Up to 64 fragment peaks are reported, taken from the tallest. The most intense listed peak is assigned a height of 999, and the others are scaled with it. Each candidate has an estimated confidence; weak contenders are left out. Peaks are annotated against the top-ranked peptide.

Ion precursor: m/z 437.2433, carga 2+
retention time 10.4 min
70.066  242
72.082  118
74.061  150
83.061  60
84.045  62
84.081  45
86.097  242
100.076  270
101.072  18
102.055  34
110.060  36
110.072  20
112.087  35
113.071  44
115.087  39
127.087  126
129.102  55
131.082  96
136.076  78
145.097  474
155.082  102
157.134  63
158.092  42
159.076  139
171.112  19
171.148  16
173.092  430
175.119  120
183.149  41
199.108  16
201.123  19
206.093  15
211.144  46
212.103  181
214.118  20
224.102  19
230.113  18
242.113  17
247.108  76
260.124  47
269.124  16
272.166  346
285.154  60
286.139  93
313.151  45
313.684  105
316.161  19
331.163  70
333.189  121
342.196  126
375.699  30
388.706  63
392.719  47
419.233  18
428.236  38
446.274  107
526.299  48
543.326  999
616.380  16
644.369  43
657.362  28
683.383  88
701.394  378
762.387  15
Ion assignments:
ion	m/z
y1 +R	175.119
y3 +TG	333.189
y4 +L	446.274
y5 +P	543.326
y5 2+	272.166
y6 +T	644.369
y7 +G	701.394
b2 +AT	173.092
b3 +G	230.113
b4 +T	331.163
y1-NH3	158.092
y3-NH3	316.161
y5-NH3	526.299
y6-H2O 2+	313.684
y7-H2O	683.383
y7-H2O 2+	342.196
y8-H2O 2+	392.719
b2-H2O	155.082
b3-H2O	212.103
b4-H2O	313.151
a2	145.097
precursor-H2O 2+	428.236
internal TG-CO	131.082
internal TG	159.076
internal TP-CO	171.112
internal PL-CO	183.149
internal TP	199.108
internal PL	211.144
internal TGT-H2O	242.113
internal TGT	260.124
imm P	70.066
imm T	74.061
imm L/I	86.097
imm R-NH3	112.087
Peptide: ATGTPLTGR, secure
Mods: none | Formula: C36H64N12O13 | Monoisotopic mass: 872.4716 Da | Explained intensity: 76% | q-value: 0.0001 | Source protein: Peptidase M1 membrane alanine aminopeptidase domain-containing protein (MXAN_3159, Q1D7L1) | Species: Myxococcus xanthus | Measured neutral mass: 872.472 Da

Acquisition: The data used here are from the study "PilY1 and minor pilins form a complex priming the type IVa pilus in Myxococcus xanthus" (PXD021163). Species of origin: Myxococcus xanthus DK 1622. Conditions of this sample: strain: DK1622 derivative. Digestion: trypsin. Instrument | Q Exactive.